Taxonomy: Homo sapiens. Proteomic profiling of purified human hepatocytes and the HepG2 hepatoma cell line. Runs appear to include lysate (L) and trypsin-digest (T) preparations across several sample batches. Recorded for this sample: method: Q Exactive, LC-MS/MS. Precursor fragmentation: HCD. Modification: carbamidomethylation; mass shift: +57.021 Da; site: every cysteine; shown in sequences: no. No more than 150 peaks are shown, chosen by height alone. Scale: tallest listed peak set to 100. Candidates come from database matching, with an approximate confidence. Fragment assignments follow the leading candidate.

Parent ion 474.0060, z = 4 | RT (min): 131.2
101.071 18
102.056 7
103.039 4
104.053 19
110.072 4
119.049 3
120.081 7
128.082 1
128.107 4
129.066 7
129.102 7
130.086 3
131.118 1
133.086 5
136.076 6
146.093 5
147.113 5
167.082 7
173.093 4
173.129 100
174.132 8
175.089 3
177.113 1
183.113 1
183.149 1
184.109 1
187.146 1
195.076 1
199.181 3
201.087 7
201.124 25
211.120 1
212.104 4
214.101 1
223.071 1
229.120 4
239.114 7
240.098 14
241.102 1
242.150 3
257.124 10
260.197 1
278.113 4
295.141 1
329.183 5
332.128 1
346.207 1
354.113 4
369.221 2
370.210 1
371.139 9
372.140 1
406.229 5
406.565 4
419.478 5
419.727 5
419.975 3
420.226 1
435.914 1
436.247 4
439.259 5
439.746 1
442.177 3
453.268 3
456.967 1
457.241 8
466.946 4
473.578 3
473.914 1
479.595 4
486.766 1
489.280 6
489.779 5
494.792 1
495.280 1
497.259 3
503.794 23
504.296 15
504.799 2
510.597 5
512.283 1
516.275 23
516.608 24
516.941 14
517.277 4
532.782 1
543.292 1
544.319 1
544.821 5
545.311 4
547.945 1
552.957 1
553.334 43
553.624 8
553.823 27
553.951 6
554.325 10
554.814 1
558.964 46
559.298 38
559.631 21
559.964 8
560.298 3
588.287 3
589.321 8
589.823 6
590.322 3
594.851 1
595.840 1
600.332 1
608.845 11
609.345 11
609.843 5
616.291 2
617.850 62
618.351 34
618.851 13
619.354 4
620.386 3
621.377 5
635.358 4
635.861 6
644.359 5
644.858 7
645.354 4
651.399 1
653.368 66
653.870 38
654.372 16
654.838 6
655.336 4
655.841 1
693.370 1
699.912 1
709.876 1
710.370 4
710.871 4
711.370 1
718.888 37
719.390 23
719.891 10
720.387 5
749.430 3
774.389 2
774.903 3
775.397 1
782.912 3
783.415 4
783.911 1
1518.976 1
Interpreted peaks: {"101.071": "immonium Q", "102.056": "immonium E", "104.053": "immonium M", "120.081": "immonium F", "129.102": "y1-H2O", "130.086": "y1-NH3", "147.113": "y1", "173.093": "int(AE-CO)", "173.129": "a2", "174.132": "a2 isotope", "183.113": "b2-H2O", "201.087": "int(AE)", "201.124": "b2", "229.120": "int(EV)", "242.150": "int(LQ)", "257.124": "int(QQ)", "260.197": "y2", "329.183": "b3", "332.128": "int(MAE)", "369.221": "y9(3+)", "370.210": "int(LQQ)", "435.914": "y11(3+)", "453.268": "y7(2+)", "457.241": "b4", "479.595": "y12(3+)", "494.792": "y8-H2O(2+)", "495.280": "y8-NH3(2+)", "503.794": "y8(2+)", "504.296": "y8(2+) isotope", "504.799": "y8(2+) 2nd isotope", "544.319": "y9-H2O(2+)", "553.334": "y9(2+)", "588.287": "b5", "608.845": "y10-H2O(2+)", "609.345": "y10-H2O(2+) isotope", "609.843": "y10-H2O(2+) 2nd isotope", "617.850": "y10(2+)", "618.351": "y10(2+) isotope", "618.851": "y10(2+) 2nd isotope", "619.354": "y10(2+) 3rd isotope", "620.386": "y5", "644.359": "y11-H2O(2+)", "644.858": "y11-NH3(2+)", "645.354": "y11-NH3(2+) isotope", "653.368": "y11(2+)", "653.870": "y11(2+) isotope", "654.372": "y11(2+) 2nd isotope", "710.370": "y12-NH3(2+)", "710.871": "y12-NH3(2+) isotope", "711.370": "y12-NH3(2+) 2nd isotope", "718.888": "y12(2+)", "719.390": "y12(2+) isotope", "719.891": "y12(2+) 2nd isotope", "720.387": "y12(2+) 3rd isotope", "749.430": "y6", "782.912": "y13(2+)", "783.415": "y13(2+) isotope", "783.911": "y13(2+) 2nd isotope"}
First choice: SLQQMAEVTREGFRLK
Chance of being right: 0.99
Other possibilities: none
Chemical formula: C81H137N25O25S; Protein match: Glucosidase 2 subunit beta (PRKCSH, P14314); Species: Homo sapiens; Neutral mass: 1891.995 Da; Residues the ladder does not order: S1-L2, G12-R14